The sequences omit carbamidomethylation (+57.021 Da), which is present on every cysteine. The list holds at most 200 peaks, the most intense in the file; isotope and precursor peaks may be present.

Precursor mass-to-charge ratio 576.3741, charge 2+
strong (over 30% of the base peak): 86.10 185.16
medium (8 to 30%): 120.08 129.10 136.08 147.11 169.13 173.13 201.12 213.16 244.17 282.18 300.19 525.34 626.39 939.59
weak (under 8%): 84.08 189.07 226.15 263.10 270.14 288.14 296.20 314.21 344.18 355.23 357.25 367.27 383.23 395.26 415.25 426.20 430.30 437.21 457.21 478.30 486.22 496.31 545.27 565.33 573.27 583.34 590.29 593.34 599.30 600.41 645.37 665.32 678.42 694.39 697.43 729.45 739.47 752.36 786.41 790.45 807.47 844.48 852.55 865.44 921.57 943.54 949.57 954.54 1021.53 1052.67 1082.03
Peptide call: VISLLTPALPK, probability 0.99
Elemental formula: C55H98N12O14; Order not fixed by the main ion series: P7-A8
Identified fragments: K-NH3 immonium (84.08), L/I immonium (86.10), y1-H2O+ (129.10), y1+ (147.11), internal IS-CO (173.13), a2+ (185.16), internal IS (201.12), b2+ (213.16), y2-H2O+ (226.15), y2+ (244.17), internal TPA (270.14), b3-H2O+ (282.18), internal ISL-H2O (296.20), b3+ (300.19), internal ISL (314.21), y3+ (357.25), internal LTPA (383.23), b4-H2O+ (395.26), internal SLLT (415.25), y5+ (525.34), y6+ (626.39), y7+ (739.47), y8+ (852.55), y9-H2O+ (921.57), y9+ (939.59), y10+ (1052.67)

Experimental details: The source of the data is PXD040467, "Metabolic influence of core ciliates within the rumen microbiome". Material from Bos taurus was analysed. The digest was prepared with trypsin. Spectra were acquired on Q Exactive HF.